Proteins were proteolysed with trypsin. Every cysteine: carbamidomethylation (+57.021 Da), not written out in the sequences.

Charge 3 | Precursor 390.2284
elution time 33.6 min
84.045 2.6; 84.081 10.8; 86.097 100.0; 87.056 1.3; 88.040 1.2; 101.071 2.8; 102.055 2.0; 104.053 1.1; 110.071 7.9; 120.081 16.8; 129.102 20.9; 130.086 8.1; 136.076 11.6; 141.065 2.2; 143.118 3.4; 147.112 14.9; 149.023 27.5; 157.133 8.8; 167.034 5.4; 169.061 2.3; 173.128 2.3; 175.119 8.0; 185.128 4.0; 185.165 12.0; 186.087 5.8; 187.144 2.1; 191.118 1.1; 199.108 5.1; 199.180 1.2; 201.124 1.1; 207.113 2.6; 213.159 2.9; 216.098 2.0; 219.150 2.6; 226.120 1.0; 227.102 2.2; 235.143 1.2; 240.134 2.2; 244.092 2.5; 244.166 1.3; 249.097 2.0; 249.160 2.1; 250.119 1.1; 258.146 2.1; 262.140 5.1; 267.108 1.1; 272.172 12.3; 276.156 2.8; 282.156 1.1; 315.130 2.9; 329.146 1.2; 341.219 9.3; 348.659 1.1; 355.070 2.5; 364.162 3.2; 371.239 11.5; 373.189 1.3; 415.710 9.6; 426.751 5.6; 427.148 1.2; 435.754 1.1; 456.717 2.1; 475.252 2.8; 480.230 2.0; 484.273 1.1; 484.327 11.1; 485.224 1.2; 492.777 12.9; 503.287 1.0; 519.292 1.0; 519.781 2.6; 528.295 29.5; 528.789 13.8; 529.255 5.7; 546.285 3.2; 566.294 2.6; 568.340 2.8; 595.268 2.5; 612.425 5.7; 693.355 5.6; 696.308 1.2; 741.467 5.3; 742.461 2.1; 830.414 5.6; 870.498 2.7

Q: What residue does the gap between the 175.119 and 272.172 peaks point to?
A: Observed difference: 97.053. Matching residue: proline (P). Residue mass: 97.053.

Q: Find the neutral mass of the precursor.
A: 1167.663 Da, the result of (m/z minus 1.00728) times 3.

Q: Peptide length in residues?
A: 10 residues.

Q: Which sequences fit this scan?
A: IANEEKLVPR
ID confidence: 0.99

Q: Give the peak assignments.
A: 175.119 is y1 | 272.172 is y2 | 371.239 is y3 | 484.327 is y4 | 612.425 is y5 | 741.467 is y6 | 870.498 is y7 | 435.754 is y7^2 | 492.777 is y8^2 | 528.295 is y9^2 | 185.128 is b2 | 426.751 is y7-H2O^2 | 519.292 is y9-H2O^2 | 519.781 is y9-NH3^2 | 157.133 is a2 | 185.165 is int(LV-CO) | 186.087 is int(AN) | 213.159 is int(LV) | 216.098 is int(NE-CO) | 240.134 is int(EK-H2O) | 244.092 is int(NE) | 258.146 is int(EK) | 315.130 is int(ANE) | 84.045 is imm. E-H2O | 84.081 is imm. K-NH3 | 86.097 is imm. L/I | 87.056 is imm. N | 102.055 is imm. E
Likely co-fragmented peptide: IPEHFANVDK/3 at m/z 390.54, with 147.112 is y1 | 262.140 is y2 | 475.252 is y4 | 546.285 is y5 | 693.355 is y6 | 830.414 is y7